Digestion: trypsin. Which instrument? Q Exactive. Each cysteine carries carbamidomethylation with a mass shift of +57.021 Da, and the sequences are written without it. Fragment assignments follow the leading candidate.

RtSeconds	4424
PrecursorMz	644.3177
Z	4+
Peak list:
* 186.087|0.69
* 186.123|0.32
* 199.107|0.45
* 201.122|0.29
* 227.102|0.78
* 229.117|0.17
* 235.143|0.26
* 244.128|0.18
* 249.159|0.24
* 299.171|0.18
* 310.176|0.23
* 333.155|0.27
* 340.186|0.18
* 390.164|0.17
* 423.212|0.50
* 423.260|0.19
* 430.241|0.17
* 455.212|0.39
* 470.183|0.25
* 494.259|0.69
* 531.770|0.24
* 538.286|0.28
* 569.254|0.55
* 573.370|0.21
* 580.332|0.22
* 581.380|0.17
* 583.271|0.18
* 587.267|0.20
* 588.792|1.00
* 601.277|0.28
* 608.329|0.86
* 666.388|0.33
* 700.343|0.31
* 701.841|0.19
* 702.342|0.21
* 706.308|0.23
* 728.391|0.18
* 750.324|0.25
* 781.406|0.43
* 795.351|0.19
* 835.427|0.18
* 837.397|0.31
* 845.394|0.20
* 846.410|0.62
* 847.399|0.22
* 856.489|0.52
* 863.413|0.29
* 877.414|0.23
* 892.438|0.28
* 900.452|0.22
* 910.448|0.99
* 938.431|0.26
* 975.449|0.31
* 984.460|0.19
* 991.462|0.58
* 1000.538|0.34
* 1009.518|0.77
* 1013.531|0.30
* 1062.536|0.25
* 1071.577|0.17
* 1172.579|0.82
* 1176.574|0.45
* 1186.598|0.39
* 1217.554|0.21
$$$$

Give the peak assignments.
- y(2), 310.176
- y(3), 423.260
- y(4), 538.286
- y(6), 781.406
- y(7), 910.448
- y(8), 1009.518
- y(9), 1172.579
- b(2), 186.123
- b(5), 608.329
- b(9), 1062.536
- b(9)++, 531.770
- b(10), 1176.574
- b(10)++, 588.792
- b(12)++, 701.841
- y(7)-H2O, 892.438
- y(16)-NH3++, 975.449
- a(5), 580.332
- int(PEI), 340.186
- int(PEY), 390.164
- int(WVH), 423.212
- int(PEID), 455.212
- int(PEIDN), 569.254
- b(12)++ iso1, 702.342

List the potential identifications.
{"GKWVHPEIDNPEYVEDKDLYK": "99%"}

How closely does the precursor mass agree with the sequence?
A theoretical m/z of 644.3182 puts the error at -0.8 ppm.

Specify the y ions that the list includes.
y2, y3, y4, y6, y7, y8 and y9.

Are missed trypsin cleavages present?
2, C-terminal to K2 and K17.

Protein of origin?
Calreticulin (MEDL_18512, A0A8S3R7D4), residues 287 to 307.